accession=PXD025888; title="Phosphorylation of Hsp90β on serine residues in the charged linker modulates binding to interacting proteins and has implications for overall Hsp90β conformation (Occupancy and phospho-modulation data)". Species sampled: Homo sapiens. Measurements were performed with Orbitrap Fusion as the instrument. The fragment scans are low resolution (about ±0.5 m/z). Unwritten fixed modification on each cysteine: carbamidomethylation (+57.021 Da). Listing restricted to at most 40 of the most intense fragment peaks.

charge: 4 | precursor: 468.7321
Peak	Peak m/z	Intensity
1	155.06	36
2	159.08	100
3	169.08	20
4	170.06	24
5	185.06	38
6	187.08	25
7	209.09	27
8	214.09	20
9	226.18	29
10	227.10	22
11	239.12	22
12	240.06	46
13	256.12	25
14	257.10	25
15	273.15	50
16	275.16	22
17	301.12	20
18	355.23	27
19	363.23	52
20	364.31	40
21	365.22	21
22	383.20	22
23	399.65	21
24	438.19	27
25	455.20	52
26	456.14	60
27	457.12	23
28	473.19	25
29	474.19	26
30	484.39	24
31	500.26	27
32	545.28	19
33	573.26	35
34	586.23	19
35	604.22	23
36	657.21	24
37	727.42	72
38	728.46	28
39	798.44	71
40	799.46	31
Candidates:
- QQTDMAVNWAGGLHHAK(+8) (secure)
Theoretical neutral mass: 1870.8988 Da | Error: +0.3 ppm | Bonds covered: 8 of 16 | Protein match: Histone deacetylase 2 (HDAC2, Q92769) | Species: Homo sapiens
Interpreted peaks:
155.06 y1
226.18 y2
363.23 y3
500.26 y4
727.42 y7
798.44 y8
399.65 y8++
473.19 b4
604.22 b5
573.26 b10++
209.09 y2-NH3
239.12 b2-H2O
240.06 b2-NH3
455.20 b4-H2O
456.14 b4-NH3
586.23 b5-H2O
657.21 b6-H2O
159.08 imm. W
457.12 b4-NH3 isotope
728.46 y7 isotope
799.46 y8 isotope